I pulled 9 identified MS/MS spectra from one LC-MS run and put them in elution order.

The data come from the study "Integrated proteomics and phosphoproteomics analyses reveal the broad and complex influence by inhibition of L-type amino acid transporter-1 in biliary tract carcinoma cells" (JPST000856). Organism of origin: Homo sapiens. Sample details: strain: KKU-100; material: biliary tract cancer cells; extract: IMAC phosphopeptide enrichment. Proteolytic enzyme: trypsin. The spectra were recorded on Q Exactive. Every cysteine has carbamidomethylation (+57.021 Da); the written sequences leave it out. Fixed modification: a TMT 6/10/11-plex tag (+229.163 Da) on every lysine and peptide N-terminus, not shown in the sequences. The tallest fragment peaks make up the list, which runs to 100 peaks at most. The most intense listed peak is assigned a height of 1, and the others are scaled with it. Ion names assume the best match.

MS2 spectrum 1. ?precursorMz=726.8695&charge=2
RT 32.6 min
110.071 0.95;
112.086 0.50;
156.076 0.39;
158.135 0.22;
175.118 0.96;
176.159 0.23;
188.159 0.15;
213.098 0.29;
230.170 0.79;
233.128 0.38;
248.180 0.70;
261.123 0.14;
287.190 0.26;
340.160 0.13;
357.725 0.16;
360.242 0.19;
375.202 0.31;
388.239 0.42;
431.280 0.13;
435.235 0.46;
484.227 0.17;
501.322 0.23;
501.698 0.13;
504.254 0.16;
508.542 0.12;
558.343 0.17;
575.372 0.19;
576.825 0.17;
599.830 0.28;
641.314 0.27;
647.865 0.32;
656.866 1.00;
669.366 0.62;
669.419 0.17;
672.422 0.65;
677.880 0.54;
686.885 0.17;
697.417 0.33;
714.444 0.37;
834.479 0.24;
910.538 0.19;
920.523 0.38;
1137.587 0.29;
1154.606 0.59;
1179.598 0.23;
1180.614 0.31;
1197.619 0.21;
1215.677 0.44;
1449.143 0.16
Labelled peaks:
mz,ion
175.118,y1 +R
435.235,y3 +PY
287.190,b1 +G
388.239,b2 +T
501.322,b3 +L
558.343,b4 +G
714.444,b5 +R
357.725,b5²⁺
504.254,y4-H3PO4
641.314,y5-H3PO4
697.417,b5-NH3
834.479,b6-NH3
920.523,b7-H3PO4
360.242,a2
677.880,precursor-H3PO4²⁺
110.071,Imm-H
112.086,Imm-R-NH3
230.170,tag ion
Top candidate: GTLGRHS[Phospho]PYR
Probability: 99%
Lower-ranked matches: n/a
Order taken from the database: H6-S7, P8-Y9

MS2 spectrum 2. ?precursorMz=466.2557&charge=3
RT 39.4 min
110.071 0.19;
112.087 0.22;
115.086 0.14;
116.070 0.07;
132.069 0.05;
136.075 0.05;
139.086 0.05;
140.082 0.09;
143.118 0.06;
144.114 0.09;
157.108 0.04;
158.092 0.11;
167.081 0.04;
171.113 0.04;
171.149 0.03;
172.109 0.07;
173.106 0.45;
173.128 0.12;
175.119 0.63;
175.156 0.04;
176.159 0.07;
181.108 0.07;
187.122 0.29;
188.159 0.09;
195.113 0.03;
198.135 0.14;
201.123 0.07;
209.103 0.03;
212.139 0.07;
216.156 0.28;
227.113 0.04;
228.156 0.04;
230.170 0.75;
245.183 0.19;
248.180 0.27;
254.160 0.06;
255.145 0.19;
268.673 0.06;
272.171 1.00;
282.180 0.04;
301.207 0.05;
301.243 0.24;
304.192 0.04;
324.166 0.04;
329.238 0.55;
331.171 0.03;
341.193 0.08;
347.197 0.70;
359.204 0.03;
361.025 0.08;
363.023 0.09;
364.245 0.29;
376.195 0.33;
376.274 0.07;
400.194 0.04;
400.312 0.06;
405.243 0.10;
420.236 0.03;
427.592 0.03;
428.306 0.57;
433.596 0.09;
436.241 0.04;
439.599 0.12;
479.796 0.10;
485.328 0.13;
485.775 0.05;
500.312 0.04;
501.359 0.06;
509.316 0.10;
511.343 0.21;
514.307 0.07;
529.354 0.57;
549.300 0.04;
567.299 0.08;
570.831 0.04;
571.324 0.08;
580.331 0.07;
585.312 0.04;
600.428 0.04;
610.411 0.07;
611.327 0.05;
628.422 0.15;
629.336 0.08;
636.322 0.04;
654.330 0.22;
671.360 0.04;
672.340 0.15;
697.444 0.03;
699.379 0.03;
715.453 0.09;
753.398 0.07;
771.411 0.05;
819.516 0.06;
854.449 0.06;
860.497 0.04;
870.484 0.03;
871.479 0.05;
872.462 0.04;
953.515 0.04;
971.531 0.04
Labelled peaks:
mz,ion
175.119,y1 +R
272.171,y2 +P
329.238,b1 +V
428.306,b2 +V
529.354,b3 +T
628.422,b4 +V
715.453,b5 +S
479.796,b7²⁺ +SR
157.108,y1-H2O
158.092,y1-NH3
254.160,y2-H2O
255.145,y2-NH3
341.193,y3-H3PO4
671.360,y6-H3PO4
871.479,y8-H3PO4
436.241,y8-H3PO4²⁺
485.775,y9-H3PO4²⁺
511.343,b3-H2O
610.411,b4-H2O
697.444,b5-H2O
514.307,b8-H3PO4²⁺
301.243,a1
400.312,a2
501.359,a3
600.428,a4
433.596,precursor-H3PO4³⁺
331.171,internal SSR
112.087,Imm-R-NH3
230.170,tag ion
Top candidate: VVTVSSRS[Phospho]PR
Probability: 95%
Lower-ranked matches: n/a
Order taken from the database: S6-R7

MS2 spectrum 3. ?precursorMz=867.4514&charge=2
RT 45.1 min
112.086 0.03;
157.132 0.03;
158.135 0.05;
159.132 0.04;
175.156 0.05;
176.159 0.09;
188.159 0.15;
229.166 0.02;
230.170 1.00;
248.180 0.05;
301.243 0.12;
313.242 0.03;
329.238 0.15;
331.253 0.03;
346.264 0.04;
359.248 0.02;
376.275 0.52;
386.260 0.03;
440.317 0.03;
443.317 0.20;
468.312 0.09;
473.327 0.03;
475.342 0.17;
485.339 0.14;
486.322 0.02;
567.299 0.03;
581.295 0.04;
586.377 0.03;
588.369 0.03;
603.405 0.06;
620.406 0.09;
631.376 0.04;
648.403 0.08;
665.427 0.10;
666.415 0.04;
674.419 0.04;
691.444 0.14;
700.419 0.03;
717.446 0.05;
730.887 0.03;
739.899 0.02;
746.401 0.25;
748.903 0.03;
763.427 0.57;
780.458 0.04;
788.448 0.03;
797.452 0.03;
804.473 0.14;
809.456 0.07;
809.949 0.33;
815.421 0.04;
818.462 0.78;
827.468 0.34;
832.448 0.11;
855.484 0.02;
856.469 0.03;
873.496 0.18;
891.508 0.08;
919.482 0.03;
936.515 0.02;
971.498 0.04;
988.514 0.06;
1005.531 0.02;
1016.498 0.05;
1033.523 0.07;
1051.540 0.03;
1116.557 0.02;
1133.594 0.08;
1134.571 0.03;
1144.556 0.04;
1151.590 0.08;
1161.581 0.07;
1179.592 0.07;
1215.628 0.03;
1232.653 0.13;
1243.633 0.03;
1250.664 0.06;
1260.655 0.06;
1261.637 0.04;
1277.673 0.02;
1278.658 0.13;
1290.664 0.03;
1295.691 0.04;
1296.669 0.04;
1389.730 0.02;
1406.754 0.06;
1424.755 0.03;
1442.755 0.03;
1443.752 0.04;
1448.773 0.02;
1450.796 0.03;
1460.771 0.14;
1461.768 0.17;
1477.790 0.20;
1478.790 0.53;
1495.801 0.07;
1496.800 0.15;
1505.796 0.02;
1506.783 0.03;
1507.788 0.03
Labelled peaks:
mz,ion
376.275,y1 +K
475.342,y2 +V
603.405,y3 +Q
717.446,y4 +N
804.473,y5 +S
329.238,b1 +V
485.339,b2 +R
648.403,b3 +Y
763.427,b4 +D
359.248,y1-NH3
586.377,y3-NH3
700.419,y4-NH3
873.496,y6-H3PO4
988.514,y7-H3PO4
1151.590,y8-H3PO4
468.312,b2-NH3
631.376,b3-NH3
746.401,b4-NH3
832.448,b5-H3PO4
919.482,b6-H3PO4
1033.523,b7-H3PO4
1161.581,b8-H3PO4
581.295,b8-H3PO4²⁺
1260.655,b9-H3PO4
301.243,a1
620.406,a3
818.462,precursor-H3PO4²⁺
112.086,Imm-R-NH3
230.170,tag ion
Top candidate: VRYDS[Phospho]SNQVK
Probability: 95%
Lower-ranked matches: n/a
Order taken from the database: none

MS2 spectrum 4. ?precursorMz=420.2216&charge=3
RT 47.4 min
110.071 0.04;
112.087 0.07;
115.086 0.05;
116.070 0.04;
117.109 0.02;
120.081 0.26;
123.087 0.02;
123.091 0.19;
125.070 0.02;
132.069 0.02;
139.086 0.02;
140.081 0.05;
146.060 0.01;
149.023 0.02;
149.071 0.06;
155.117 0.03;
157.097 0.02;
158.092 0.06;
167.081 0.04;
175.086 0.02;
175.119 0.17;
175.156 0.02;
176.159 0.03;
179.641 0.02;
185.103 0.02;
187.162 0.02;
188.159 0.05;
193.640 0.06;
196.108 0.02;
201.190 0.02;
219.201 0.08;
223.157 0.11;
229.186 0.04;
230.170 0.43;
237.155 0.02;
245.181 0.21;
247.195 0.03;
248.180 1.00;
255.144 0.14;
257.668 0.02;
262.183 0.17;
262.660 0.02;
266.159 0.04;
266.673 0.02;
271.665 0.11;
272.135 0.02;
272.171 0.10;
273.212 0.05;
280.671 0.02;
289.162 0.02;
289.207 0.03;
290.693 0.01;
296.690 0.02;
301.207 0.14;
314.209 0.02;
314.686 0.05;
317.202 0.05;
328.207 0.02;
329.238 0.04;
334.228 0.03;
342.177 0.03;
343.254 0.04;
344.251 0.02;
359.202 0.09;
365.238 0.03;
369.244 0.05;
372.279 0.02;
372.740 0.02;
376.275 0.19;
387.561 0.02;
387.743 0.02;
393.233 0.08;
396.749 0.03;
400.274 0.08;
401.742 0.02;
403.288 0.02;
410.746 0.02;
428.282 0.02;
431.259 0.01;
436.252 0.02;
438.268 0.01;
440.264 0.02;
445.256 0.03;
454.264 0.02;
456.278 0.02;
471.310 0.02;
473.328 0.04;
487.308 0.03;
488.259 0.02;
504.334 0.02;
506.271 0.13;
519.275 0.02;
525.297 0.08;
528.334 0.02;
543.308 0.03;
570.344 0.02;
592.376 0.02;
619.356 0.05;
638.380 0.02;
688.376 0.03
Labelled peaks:
mz,ion
175.119,y1 +R
272.171,y2 +P
359.202,y3 +S
506.271,y4 +F
619.356,y5 +L
193.640,b1²⁺ +R
237.155,b2²⁺ +S
158.092,y1-NH3
255.144,y2-NH3
342.177,y3-NH3
488.259,y4-H2O
688.376,y6-H3PO4
456.278,b2-NH3
271.665,b3-H3PO4²⁺
328.207,b4-H3PO4²⁺
401.742,b5-H3PO4²⁺
445.256,b6-H3PO4²⁺
387.561,precursor-H3PO4³⁺
112.087,Imm-R-NH3
120.081,Imm-F
230.170,tag ion
Top candidate: RSS[Phospho]LFSPR
Probability: 95%
Lower-ranked matches: n/a
Order taken from the database: none

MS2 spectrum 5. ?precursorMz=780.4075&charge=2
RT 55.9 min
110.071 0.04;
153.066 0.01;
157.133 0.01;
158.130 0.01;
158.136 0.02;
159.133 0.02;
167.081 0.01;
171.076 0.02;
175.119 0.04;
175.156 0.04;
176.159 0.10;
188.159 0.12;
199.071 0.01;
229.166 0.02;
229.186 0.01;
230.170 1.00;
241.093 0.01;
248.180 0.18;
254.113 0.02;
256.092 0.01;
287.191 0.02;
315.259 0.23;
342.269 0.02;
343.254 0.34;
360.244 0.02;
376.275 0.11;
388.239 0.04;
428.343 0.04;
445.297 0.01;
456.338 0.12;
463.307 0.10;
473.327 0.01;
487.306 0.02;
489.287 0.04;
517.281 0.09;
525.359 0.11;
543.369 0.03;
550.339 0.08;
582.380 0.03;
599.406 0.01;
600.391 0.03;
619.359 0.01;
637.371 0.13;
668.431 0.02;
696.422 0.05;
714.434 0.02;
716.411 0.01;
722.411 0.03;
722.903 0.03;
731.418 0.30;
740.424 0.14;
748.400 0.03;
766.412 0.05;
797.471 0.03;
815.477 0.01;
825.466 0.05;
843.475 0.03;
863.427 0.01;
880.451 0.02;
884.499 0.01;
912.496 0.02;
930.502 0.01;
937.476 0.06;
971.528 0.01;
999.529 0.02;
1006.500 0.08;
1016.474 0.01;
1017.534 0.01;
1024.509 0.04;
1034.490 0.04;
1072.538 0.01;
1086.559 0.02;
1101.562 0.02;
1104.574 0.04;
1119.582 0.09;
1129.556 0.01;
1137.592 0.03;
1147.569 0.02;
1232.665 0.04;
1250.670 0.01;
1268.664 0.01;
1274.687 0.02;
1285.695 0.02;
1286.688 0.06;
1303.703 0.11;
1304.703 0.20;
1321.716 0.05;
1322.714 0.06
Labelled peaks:
mz,ion
376.275,y1 +K
463.307,y2 +S
550.339,y3 +S
637.371,y4 +S
766.412,y5 +E
880.451,y6 +N
937.476,y7 +G
343.254,b1 +L
456.338,b2 +L
445.297,y2-H2O
619.359,y4-H2O
748.400,y5-H2O
863.427,y6-NH3
1006.500,y8-H3PO4
1119.582,y9-H3PO4
525.359,b3-H3PO4
582.380,b4-H3PO4
696.422,b5-H3PO4
825.466,b6-H3PO4
912.496,b7-H3PO4
999.529,b8-H3PO4
1086.559,b9-H3PO4
315.259,a1
428.343,a2
731.418,precursor-H3PO4²⁺
230.170,tag ion
Top candidate: LLS[Phospho]GNESSSK
Probability: 99%
Lower-ranked matches: n/a
Order taken from the database: none

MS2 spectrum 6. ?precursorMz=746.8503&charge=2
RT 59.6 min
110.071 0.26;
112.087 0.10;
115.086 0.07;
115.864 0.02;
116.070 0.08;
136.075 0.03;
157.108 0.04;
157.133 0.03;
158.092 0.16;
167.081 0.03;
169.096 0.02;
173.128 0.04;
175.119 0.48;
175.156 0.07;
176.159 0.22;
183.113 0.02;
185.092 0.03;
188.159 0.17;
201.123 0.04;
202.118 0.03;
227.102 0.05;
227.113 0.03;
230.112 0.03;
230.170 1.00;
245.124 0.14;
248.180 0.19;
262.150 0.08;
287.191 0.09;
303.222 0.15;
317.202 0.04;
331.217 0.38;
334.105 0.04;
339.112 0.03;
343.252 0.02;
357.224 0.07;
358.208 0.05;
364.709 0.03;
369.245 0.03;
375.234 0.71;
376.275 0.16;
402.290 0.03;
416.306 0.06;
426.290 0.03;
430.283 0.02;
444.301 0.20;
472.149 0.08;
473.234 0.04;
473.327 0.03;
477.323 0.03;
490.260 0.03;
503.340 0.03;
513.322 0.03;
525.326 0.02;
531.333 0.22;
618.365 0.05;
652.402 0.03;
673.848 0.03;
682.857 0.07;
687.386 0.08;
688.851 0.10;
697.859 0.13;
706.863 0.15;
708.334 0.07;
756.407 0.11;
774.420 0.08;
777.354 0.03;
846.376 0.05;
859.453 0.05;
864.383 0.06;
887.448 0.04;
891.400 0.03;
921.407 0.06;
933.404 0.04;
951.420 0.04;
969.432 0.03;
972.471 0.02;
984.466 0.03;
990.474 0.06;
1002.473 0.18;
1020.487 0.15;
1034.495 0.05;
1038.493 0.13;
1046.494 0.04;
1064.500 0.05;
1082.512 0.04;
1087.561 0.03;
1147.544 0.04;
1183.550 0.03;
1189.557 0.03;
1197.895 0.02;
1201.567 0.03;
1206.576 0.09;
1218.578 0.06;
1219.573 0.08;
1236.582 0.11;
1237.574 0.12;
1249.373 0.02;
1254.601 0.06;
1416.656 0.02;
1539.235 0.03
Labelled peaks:
mz,ion
175.119,y1 +R
262.150,y2 +S
375.234,y3 +L
490.260,y4 +D
708.334,y6 +SM
331.217,b1 +T
444.301,b2 +L
531.333,b3 +S
618.365,b4 +S
157.108,y1-H2O
158.092,y1-NH3
245.124,y2-NH3
357.224,y3-H2O
358.208,y3-NH3
473.234,y4-NH3
777.354,y7-H3PO4
864.383,y8-H3PO4
951.420,y9-H3PO4
1064.500,y10-H3PO4
426.290,b2-H2O
513.322,b3-H2O
687.386,b5-H3PO4
774.420,b6-H3PO4
1020.487,b8-H3PO4
303.222,a1
416.306,a2
503.340,a3
697.859,precursor-H3PO4²⁺
334.105,internal SMD
112.087,Imm-R-NH3
230.170,tag ion
Top candidate: TLSSS[Phospho]SMDLSR
Probability: 95%
Lower-ranked matches: n/a
Order taken from the database: S6-M7

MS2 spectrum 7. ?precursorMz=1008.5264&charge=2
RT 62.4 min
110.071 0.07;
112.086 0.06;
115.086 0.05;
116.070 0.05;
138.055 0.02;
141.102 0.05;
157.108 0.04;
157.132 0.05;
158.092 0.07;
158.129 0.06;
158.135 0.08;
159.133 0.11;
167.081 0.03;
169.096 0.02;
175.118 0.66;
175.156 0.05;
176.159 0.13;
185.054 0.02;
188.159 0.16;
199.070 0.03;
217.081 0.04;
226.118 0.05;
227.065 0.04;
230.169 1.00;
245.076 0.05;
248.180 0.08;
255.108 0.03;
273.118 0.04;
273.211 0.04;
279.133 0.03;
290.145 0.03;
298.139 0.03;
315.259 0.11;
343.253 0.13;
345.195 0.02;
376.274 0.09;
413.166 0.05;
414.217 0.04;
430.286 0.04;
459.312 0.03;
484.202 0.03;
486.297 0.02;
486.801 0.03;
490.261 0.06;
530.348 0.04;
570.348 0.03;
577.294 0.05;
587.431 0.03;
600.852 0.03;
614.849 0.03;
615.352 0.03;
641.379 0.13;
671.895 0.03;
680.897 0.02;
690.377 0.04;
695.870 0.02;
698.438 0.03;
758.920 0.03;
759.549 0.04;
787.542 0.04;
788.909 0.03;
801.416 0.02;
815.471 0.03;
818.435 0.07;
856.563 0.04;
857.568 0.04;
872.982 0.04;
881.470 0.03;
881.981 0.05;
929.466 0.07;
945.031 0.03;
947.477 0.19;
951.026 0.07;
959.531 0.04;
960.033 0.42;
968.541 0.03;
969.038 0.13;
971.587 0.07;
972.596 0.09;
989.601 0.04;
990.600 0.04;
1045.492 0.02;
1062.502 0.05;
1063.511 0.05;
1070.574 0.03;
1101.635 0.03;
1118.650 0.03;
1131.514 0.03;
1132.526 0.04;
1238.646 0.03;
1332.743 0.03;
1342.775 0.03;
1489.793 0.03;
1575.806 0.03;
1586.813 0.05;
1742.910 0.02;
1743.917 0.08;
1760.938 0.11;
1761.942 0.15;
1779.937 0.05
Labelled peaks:
mz,ion
175.118,y1 +R
290.145,y2 +D
490.261,y4 +SL
577.294,y5 +S
690.377,y6 +L
818.435,y7 +Q
947.477,y8 +E
1062.502,y9 +D
343.253,b1 +L
430.286,b2 +S
787.542,b3 +K
157.108,y1-H2O
158.092,y1-NH3
273.118,y2-NH3
929.466,y8-H2O
1131.514,y10-H3PO4
1575.806,y12-H3PO4
856.563,b4-H3PO4
971.587,b5-H3PO4
614.849,b7-H3PO4²⁺
315.259,a1
759.549,a3
959.531,precursor-H3PO4²⁺
112.086,Imm-R-NH3
230.169,tag ion
615.352,b7-H3PO4²⁺ M+1
857.568,b4-H3PO4 M+1
972.596,b5-H3PO4 M+1
1063.511,y9 M+1
1132.526,y10-H3PO4 M+1
Top candidate: LSKS[Phospho]DEQLSSLDR
Probability: 99%
Lower-ranked matches: n/a
Order taken from the database: S10-L11

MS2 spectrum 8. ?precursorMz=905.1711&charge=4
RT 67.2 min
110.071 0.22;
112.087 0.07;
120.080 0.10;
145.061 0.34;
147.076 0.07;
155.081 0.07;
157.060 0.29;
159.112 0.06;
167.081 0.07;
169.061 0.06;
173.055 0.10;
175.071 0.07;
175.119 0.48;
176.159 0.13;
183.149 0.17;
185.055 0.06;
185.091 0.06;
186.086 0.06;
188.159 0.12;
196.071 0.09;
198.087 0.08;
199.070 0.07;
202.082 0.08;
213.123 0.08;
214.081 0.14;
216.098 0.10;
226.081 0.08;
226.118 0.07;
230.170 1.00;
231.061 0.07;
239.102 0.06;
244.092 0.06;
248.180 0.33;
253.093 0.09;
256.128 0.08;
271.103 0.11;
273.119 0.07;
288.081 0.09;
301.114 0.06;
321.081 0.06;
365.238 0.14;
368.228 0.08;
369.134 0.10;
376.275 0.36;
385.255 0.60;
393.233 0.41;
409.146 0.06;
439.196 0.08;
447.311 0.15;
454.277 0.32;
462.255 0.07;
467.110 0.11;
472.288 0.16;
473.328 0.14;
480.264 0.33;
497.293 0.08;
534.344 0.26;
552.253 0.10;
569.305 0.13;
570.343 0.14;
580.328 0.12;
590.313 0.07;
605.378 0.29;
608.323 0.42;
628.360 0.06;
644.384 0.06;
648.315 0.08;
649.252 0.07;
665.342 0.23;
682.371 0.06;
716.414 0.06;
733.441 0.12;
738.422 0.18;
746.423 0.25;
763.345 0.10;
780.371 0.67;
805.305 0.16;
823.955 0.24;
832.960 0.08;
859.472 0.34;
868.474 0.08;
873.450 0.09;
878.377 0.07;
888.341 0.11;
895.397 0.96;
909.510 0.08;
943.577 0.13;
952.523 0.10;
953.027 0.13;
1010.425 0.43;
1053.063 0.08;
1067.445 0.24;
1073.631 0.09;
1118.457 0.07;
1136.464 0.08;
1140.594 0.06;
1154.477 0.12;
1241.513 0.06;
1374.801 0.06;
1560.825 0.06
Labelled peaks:
mz,ion
175.119,y1 +R
385.255,y3 +PL
552.253,y4 +S[Phospho]
393.233,b1 +Y
480.264,b2 +S
608.323,b3 +Q
665.342,b4 +G
780.371,b5 +D
895.397,b6 +D
1010.425,b7 +D
1067.445,b8 +G
1154.477,b9 +S
1241.513,b10 +S
368.228,y3-NH3
454.277,y4-H3PO4
569.305,y5-H3PO4
1073.631,y7-H3PO4
644.384,y9-H3PO4²⁺
1374.801,y10-H3PO4
823.955,y13-H3PO4²⁺
859.472,y14-H3PO4²⁺
952.523,y16-H3PO4²⁺
1053.063,y19-H3PO4²⁺
462.255,b2-H2O
590.313,b3-H2O
648.315,b4-NH3
763.345,b5-NH3
878.377,b6-NH3
1136.464,b9-H2O
365.238,a1
580.328,a3
145.061,internal GS
147.076,internal SS-CO
157.060,internal SS-H2O
173.055,internal GD
175.071,internal SS
186.086,internal QG
198.087,internal SQ-H2O
202.082,internal SGG
216.098,internal SQ
231.061,internal DD
273.119,internal SQG
288.081,internal GDD
301.114,internal QGD
733.441,internal LFKD
112.087,Imm-R-NH3
120.080,Imm-F
230.170,tag ion
953.027,y16-H3PO4²⁺ M+1
Top candidate: YSQGDDDGSSSSGGSSVAGSQSTLFKDS[Phospho]PLR
Probability: 99%
Lower-ranked matches: n/a
Order taken from the database: S11-D27, P29-L30

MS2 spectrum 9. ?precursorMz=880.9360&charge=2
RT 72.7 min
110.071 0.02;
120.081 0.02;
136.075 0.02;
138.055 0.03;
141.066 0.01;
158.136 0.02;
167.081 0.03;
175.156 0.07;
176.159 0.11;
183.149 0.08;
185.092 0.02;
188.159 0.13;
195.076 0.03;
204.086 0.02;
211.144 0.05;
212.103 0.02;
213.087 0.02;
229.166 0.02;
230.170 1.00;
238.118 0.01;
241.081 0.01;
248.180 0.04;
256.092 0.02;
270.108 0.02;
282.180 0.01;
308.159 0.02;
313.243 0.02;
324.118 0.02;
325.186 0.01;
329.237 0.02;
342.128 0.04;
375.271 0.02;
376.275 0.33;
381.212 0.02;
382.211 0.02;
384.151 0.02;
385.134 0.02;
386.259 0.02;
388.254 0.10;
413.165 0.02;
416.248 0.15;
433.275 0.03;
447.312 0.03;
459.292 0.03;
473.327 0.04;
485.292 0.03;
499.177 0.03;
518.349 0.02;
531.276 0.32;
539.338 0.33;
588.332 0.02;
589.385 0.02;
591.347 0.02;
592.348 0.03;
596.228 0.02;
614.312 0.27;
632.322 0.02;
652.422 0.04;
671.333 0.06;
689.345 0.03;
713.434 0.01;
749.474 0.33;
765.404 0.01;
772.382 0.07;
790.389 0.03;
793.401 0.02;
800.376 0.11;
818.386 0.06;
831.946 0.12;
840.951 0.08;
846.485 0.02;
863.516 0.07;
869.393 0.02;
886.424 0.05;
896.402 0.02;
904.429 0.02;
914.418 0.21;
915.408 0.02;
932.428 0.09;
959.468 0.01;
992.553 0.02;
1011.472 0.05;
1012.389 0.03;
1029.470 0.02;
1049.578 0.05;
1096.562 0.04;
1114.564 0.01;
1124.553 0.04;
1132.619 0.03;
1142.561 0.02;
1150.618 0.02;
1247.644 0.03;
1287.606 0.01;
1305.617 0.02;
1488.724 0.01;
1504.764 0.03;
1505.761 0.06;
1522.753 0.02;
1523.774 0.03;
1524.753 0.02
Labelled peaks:
mz,ion
376.275,y1 +K
539.338,y2 +Y
652.422,y3 +I
749.474,y4 +P
863.516,y5 +N
992.553,y6 +E
1049.578,y7 +G
416.248,b1 +W
531.276,b2 +D
1012.389,b6
846.485,y5-NH3
1132.619,y8-H3PO4
1247.644,y9-H3PO4
614.312,b3-H3PO4
671.333,b4-H3PO4
800.376,b5-H3PO4
914.418,b6-H3PO4
1011.472,b7-H3PO4
1124.553,b8-H3PO4
1287.606,b9-H3PO4
388.254,a1
831.946,precursor-H3PO4²⁺
183.149,internal PI-CO
211.144,internal PI
212.103,internal NP
325.186,internal NPI
136.075,Imm-Y
230.170,tag ion
Top candidate: WDT[Phospho]GENPIYK
Probability: 99%
Lower-ranked matches: n/a
Order taken from the database: none